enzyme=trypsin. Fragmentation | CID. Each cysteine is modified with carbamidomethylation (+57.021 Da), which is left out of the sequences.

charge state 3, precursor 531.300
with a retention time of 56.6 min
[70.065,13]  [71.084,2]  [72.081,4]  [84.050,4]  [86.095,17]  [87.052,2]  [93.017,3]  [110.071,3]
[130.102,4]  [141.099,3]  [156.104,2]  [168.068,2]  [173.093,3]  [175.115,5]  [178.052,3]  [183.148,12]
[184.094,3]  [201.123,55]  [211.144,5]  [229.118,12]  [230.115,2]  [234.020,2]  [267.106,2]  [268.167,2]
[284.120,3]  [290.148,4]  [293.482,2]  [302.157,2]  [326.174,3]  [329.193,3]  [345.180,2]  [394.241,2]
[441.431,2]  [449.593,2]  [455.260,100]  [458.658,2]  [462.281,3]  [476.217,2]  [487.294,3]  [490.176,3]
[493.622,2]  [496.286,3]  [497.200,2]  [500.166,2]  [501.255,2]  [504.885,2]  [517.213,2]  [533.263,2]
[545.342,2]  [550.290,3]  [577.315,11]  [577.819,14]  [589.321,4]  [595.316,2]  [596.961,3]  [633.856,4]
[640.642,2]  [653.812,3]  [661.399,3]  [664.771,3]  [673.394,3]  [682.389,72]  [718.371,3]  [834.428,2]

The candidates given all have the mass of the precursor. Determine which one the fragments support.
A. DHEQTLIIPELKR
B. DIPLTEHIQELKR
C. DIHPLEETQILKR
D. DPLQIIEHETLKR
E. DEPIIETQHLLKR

DIPLTEHIQELKR, labeled B. Matches (b and y ions) = 2 for A, 9 for B, 3 for C, 3 for D and 1 for E.

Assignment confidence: secure, 99%
Marked peaks:
* 175.115 = y1
* 545.342 = y4
* 673.394 = y5
* 462.281 = y7++
* 577.315 = y9++
* 633.856 = y10++
* 682.389 = y11++
* 455.260 = y11+++
* 229.118 = b2
* 326.174 = b3
* 201.123 = a2
* 183.148 = int IP-CO
* 211.144 = int IP
* 267.106 = int EH
* 70.065 = immonium P
* 86.095 = immonium L/I
* 110.071 = immonium H
* 577.819 = y9++ M+1